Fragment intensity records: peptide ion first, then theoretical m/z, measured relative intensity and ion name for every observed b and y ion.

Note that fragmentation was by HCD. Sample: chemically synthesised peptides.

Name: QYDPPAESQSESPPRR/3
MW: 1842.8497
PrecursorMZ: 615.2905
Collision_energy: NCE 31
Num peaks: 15
175.119 5 y1
263.166 1 y4²⁺
292.129 3 b2
306.682 3 y5²⁺
407.156 3 b3
414.720 1 y7²⁺
522.265 7 y9²⁺
525.326 1 y4
586.786 5 y10²⁺
612.358 2 y5
622.305 9 y11²⁺
670.831 49 y12²⁺
719.358 100 y13²⁺
776.871 10 y14²⁺
858.403 1 y15²⁺

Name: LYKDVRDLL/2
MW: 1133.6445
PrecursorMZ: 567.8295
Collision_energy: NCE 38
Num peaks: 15
132.102 5 y1
245.186 2 y2
277.155 3 b2
388.227 1 b6²⁺
429.756 14 y7²⁺
445.740 4 b7²⁺
511.287 4 y8²⁺
516.314 7 y4
520.277 2 b4
615.382 100 y5
730.409 81 y6
858.504 56 y7
890.473 5 b7
1003.557 1 b8
1021.568 19 y8

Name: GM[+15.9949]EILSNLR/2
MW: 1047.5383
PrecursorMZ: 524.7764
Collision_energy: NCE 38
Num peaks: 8
175.119 58 y1
205.064 43 b2
334.107 40 b3
402.246 8 y3
489.278 52 y4
602.362 100 y5
715.446 42 y6
844.489 80 y7

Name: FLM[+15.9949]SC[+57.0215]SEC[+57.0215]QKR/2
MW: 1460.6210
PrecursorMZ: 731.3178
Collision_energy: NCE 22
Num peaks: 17
175.119 16 y1
261.160 14 b2
408.195 19 b3
431.272 4 y3
495.227 5 b4
591.303 15 y4
601.242 100 y9²⁺
655.258 4 b5
657.784 19 y10²⁺
720.346 7 y5
742.290 4 b6
807.378 18 y6
871.332 7 b7
967.408 11 y7
1054.440 40 y8
1201.476 17 y9
1287.517 6 b10

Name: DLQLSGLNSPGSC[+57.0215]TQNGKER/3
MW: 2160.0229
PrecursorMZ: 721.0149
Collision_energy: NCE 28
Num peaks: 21
175.119 8 y1
229.118 18 b2
304.162 2 y2
357.177 43 b3
470.261 11 b4
557.293 3 b5
568.759 2 y10²⁺
603.321 6 y5
617.286 37 y11²⁺
660.802 23 y12²⁺
717.823 29 y13²⁺
727.398 3 b7
731.379 2 y6
774.365 11 y14²⁺
802.876 49 y15²⁺
832.427 6 y7
846.392 100 y16²⁺
902.934 63 y17²⁺
966.963 11 y18²⁺
1136.511 3 y10
1233.564 20 y11

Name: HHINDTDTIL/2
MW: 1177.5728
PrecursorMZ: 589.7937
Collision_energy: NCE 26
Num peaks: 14
132.102 11 y1
245.186 17 y2
275.125 5 b2
359.667 6 b6²⁺
388.209 5 b3
417.180 19 b7²⁺
467.704 81 b8²⁺
502.252 2 b4
524.246 8 b9²⁺
617.279 6 b5
718.327 6 b6
833.354 24 b7
934.401 100 b8
1047.485 18 b9

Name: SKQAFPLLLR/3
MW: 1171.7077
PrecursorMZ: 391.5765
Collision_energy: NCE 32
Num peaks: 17
172.600 1 b3²⁺
175.119 59 y1
201.147 1 y3²⁺
216.134 10 b2
281.653 2 b5²⁺
288.203 26 y2
306.216 20 y5²⁺
330.179 4 b6²⁺
344.193 10 b3
401.287 94 y3
415.230 29 b4
514.371 68 y4
562.298 21 b5
611.424 100 y5
659.351 2 b6
758.492 1 y6
772.435 1 b7

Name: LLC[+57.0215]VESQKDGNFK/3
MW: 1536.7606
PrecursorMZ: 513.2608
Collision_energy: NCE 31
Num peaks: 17
147.113 44 y1
227.175 14 b2
294.181 5 y2
387.206 5 b3
462.233 8 y8²⁺
465.246 14 y4
526.754 11 y9²⁺
576.288 20 y10²⁺
580.273 23 y5
615.317 1 b5
656.304 100 y11²⁺
708.367 9 y6
712.846 28 y12²⁺
836.426 3 y7
923.458 11 y8
1052.501 13 y9
1151.569 4 y10

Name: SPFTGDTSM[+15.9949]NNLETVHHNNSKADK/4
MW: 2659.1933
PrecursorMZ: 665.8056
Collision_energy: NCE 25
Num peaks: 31
147.113 2 y1
185.092 17 b2
332.160 11 b3
433.208 12 b4
457.228 4 y8²⁺
460.560 3 y12³⁺
498.255 3 y13³⁺
525.757 8 y9²⁺
536.269 4 y14³⁺
574.284 7 y15³⁺
575.292 6 y10²⁺
605.257 9 b6
623.295 15 y16³⁺
625.815 28 y11²⁺
652.306 8 y17³⁺
685.989 6 y18³⁺
690.337 100 y12²⁺
706.304 12 b7
724.331 4 y19³⁺
743.338 12 y20³⁺
746.879 60 y13²⁺
777.021 26 y21³⁺
793.336 11 b8
803.900 27 y14²⁺
826.043 18 y22³⁺
838.703 6 b23³⁺
860.922 38 y15²⁺
934.439 8 y16²⁺
940.372 8 b9
1054.415 3 b10
1168.458 4 b11